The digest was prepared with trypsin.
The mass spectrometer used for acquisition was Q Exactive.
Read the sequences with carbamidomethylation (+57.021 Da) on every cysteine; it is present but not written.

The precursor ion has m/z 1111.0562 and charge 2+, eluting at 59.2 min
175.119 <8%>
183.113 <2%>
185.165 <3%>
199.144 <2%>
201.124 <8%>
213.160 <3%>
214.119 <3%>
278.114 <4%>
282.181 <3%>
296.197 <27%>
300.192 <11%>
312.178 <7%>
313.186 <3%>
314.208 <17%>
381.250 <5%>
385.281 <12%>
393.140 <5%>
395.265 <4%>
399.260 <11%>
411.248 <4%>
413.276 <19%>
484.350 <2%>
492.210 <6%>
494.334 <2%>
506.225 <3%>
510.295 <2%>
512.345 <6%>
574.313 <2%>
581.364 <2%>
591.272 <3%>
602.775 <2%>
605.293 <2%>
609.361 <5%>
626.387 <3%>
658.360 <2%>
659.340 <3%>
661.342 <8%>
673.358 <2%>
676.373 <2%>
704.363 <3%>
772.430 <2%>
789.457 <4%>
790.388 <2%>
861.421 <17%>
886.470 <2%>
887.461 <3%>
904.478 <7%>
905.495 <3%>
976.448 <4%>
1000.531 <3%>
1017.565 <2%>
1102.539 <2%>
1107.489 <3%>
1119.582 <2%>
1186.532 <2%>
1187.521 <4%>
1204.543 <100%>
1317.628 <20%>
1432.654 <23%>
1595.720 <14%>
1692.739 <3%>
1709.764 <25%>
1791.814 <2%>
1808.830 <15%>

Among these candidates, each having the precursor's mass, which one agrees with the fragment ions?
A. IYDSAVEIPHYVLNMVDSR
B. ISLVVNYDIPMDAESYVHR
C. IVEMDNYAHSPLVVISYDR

Candidate B: ISLVVNYDIPMDAESYVHR. b and y ions matched in the spectrum: 1 for A, 24 for B and 2 for C.

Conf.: 99%
Assigned peaks:
y1: 175.12
b2-H2O: 183.11
internal LV-CO: 185.17
internal VV: 199.14
b2: 201.12
internal LV: 213.16
internal VN: 214.12
internal NY: 278.11
internal SLV-H2O: 282.18
b3-H2O: 296.20
internal SLV: 300.19
y2: 312.18
internal VVN: 313.19
b3: 314.21
a4: 385.28
internal NYD: 393.14
b4-H2O: 395.27
internal SLVV: 399.26
y3: 411.25
b4: 413.28
a5: 484.35
internal VNYD: 492.21
b5-H2O: 494.33
internal NYDI: 506.23
b5: 512.35
y4: 574.31
y10++: 602.78
b6-NH3: 609.36
b6: 626.39
y5: 661.34
b7-NH3: 772.43
b7: 789.46
y6: 790.39
y7: 861.42
b8-H2O: 886.47
b8: 904.48
b8 13C: 905.50
y8: 976.45
b9-NH3: 1000.53
b9: 1017.57
precursor-NH3++: 1102.54
y9: 1107.49
y10-H2O: 1186.53
y10-NH3: 1187.52
y10: 1204.54
y11: 1317.63
y12: 1432.65
y13: 1595.72
y14-NH3: 1692.74
y14: 1709.76
y15-NH3: 1791.81
y15: 1808.83